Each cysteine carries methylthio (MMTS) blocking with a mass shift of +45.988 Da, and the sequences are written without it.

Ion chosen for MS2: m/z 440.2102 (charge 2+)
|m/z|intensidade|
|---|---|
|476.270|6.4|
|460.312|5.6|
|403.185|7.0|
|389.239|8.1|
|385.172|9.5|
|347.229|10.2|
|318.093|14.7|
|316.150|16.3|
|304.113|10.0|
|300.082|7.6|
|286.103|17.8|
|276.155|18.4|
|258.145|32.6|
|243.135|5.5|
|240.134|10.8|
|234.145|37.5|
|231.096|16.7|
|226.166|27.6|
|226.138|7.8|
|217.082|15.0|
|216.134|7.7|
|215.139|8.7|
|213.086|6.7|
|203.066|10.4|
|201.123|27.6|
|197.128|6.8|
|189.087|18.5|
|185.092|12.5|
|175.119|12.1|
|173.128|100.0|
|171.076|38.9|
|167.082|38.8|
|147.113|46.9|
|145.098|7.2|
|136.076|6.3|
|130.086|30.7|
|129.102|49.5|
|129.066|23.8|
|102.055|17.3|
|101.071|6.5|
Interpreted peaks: 102.055 -> a1+, 129.102 -> y1-H2O+, 130.086 -> y1-NH3+, 147.113 -> y1+, 258.145 -> y2-H2O+, 276.155 -> y2+, 389.239 -> y3+
Leading candidate: EMTEIEK (confidence 90%)
Calculated monoisotopic mass: 878.4055 Da | Backbone bonds with an ion: 3 of 6 | From protein: ATP-binding cassette sub-family B member 10, mitochondrial (ABCB10, Q9NRK6) | Residues: 370-376

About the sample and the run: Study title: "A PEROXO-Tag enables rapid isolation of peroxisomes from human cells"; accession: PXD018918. The sample was prepared from Homo sapiens. Sample conditions: strain: HEK293T; material: whole-cell lysate; extract: none (whole-cell digest); pool: Control-PEROXO and HA-PEROXO cells combined, high pH fractionated. Digestion protease: trypsin. Instrument | Q Exactive HF-X.